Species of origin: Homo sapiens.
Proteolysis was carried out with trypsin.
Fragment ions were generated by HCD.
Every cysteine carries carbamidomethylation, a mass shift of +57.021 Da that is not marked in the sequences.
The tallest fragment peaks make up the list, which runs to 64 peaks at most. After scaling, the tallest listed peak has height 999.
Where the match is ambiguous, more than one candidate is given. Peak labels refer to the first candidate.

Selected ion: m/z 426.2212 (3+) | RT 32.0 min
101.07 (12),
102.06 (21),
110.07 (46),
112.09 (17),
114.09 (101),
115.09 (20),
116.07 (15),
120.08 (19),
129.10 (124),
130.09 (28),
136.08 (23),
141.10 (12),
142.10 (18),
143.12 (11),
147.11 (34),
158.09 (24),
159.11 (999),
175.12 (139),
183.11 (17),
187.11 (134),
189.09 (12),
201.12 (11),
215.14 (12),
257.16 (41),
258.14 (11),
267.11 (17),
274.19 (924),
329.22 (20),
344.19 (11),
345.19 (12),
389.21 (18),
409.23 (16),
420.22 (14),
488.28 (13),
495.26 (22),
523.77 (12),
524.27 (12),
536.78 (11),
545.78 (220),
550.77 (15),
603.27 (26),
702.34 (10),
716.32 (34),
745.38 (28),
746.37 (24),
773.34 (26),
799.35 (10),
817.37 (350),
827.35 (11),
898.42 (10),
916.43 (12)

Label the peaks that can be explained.
102.06 imm. E; 112.09 imm. R-NH3; 158.09 y1-NH3; 159.11 a2; 175.12 y1; 183.11 internal VT-H2O; 187.11 b2; 189.09 internal TS; 201.12 internal VT; 257.16 y2-NH3; 274.19 y2; 345.19 internal TSR; 389.21 y3; 420.22 parent-H2O^3; 488.28 y4; 495.26 y8^2; 536.78 y9-H2O^2; 545.78 y9^2; 746.37 y6

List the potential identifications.
SVTSREEVDVR (confident, 99%)

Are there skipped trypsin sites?
The missed-cleavage count is 1, with no cut after R5.

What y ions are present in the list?
y1, y2, y3, y4, y6, y8 and y9.